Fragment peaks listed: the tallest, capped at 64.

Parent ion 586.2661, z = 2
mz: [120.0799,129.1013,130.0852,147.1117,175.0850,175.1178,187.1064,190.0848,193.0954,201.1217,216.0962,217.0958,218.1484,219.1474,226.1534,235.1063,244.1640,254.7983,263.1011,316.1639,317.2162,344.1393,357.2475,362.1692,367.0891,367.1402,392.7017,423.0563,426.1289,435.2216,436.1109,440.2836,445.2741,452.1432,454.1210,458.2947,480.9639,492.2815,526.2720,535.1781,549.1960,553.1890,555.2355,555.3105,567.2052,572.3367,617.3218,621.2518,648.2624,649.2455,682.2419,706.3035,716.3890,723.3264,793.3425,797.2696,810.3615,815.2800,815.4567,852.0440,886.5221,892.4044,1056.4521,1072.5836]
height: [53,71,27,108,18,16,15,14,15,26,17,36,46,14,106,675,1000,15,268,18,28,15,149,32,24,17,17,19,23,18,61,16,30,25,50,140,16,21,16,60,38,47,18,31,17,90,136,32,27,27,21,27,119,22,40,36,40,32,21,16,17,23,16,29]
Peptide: DFVSC[Trioxidation]NTLPK
Certainty: fairly confident, 90%
Elemental formula: C49H78N12O19S
Theoretical neutral mass: 1170.5227 Da
Precursor error: -4.3 ppm
Matched intensity: 73%
Cleavages seen: 8 of 9
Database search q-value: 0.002
From protein: Myeloperoxidase (Mpo, P11247)
Order not fixed by the main ion series: D1-F2
Marked peaks: immonium F 120.0799; y1-H2O 129.1013; y1-NH3 130.0852; y1 147.1117; internal-VS 187.1064; internal-NT 216.0962; y2-H2O 226.1534; a2 235.1063; y2 244.1640; b2 263.1011; y3 357.2475; b3 362.1692; internal-C[Trioxidation]NT 367.0891; y4-H2O 440.2836; internal-VSC[Trioxidation]N 452.1432; internal-SC[Trioxidation]NT 454.1210; y4 458.2947; y5-NH3 555.3105; y5 572.3367; y6-NH3 706.3035; y6 723.3264; y7-NH3 793.3425; b7-H2O 797.2696; y7 810.3615; b7 815.2800; y8-NH3 892.4044

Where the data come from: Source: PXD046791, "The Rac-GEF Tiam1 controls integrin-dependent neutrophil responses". The sample originates from Mus musculus. Conditions of this sample: material: neutrophils; treatment: fMLP; bait GST-Rac1-G15A; extract: GST-Rac1-G15A pull-down, high-pH reversed-phase fractions. Digestion enzyme: trypsin. Precursors were fragmented using HCD; instrument: Orbitrap Fusion Lumos.